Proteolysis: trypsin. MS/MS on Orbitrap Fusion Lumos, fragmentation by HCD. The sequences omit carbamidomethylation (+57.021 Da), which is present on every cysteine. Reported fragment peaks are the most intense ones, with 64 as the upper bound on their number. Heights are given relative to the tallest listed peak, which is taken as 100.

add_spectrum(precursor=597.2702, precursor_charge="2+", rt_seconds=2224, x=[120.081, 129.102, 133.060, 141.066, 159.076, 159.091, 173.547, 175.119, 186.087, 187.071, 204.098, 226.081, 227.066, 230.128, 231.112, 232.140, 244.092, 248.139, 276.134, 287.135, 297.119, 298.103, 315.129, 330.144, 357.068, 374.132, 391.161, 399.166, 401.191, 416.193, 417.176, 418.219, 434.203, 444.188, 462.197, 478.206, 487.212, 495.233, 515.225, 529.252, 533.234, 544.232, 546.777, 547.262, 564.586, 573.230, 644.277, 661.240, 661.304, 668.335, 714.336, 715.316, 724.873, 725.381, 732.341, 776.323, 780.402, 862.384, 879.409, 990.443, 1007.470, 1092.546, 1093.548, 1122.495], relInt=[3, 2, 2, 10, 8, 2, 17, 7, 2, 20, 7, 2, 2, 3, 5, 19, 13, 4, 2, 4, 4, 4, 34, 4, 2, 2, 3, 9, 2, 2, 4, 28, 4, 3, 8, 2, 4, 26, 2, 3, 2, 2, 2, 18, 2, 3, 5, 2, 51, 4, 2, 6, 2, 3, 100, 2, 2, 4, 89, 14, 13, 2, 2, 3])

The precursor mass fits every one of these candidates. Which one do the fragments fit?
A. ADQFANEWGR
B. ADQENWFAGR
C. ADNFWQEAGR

A fits best.

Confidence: firm, 99%
Peak annotations:
120.081: imm F
159.076: a2
159.091: imm W
175.119: y1
186.087: int. AN
187.071: b2
232.140: y2
244.092: int. DQ
248.139: int. QF-28
276.134: int. QF
287.135: a3
297.119: b3-18
298.103: b3-17
315.129: b3
391.161: int. DQF
401.191: y3-17
418.219: y3
434.203: a4
444.188: b4-18
462.197: b4
495.233: y8-18^2+
515.225: b5-18
529.252: y4-18
533.234: b5
547.262: y4
644.277: y5-17
661.304: y5
714.336: y6-18
715.316: y6-17
732.341: y6
776.323: b7
862.384: y7-17
879.409: y7
990.443: y8-17
1007.470: y8
1122.495: y9